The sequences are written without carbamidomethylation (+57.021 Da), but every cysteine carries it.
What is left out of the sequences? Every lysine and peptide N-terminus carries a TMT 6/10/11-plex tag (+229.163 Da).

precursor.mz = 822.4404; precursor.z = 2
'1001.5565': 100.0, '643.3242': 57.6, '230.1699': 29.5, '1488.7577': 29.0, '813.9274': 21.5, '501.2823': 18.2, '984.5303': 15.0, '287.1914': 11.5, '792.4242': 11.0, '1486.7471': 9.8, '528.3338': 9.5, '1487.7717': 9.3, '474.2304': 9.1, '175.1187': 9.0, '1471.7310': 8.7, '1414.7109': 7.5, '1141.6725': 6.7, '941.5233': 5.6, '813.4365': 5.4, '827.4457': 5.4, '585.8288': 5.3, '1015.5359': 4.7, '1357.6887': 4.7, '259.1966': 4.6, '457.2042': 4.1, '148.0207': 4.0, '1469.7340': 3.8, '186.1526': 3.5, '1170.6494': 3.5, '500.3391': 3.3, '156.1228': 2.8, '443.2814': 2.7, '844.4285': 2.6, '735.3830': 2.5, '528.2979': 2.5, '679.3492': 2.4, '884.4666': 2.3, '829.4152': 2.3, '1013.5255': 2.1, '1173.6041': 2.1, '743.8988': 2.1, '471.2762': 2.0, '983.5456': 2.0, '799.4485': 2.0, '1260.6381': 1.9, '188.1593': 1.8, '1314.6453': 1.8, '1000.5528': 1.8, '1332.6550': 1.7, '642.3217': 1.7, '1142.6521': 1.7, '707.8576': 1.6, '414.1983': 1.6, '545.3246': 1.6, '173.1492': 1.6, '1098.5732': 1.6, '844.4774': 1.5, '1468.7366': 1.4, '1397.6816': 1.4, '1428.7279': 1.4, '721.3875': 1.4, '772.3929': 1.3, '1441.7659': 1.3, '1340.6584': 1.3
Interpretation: GPSGDP(ox)GKP(ox)GER
Probability: 0.75
Precursor neutral mass: 1642.866 Da
Explained peaks:
- y1, 175.1187
- tag ion, 230.1699
- a1, 259.1966
- b1, 287.1914
- a3, 443.2814
- y4-NH3, 457.2042
- b3, 471.2762
- y4, 474.2304
- y7^2, 501.2823
- b4, 528.2979
- internal-P(ox)GK, 528.3338
- b8^2, 585.8288
- b5, 643.3242
- y11^2, 679.3492
- b11^2, 735.3830
- parent-H2O^2, 813.4365
- parent-NH3^2, 813.9274
- internal-P(ox)GKP(ox)GE, 827.4457
- y7-H2O, 983.5456
- y7-NH3, 984.5303
- y7, 1001.5565
- y8-H2O, 1098.5732
- a8, 1142.6521
- b8, 1170.6494
- y9, 1173.6041
- y10, 1260.6381
- y11-NH3, 1340.6584
- y11, 1357.6887

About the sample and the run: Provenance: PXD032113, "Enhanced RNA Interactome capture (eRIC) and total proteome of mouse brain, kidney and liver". Organism(s): Mus musculus. Recorded for this sample: strain: C57BL/6J; genotype: wild type. Proteins were subjected to digestion with trypsin. For these measurements the instrument was Orbitrap Fusion Lumos.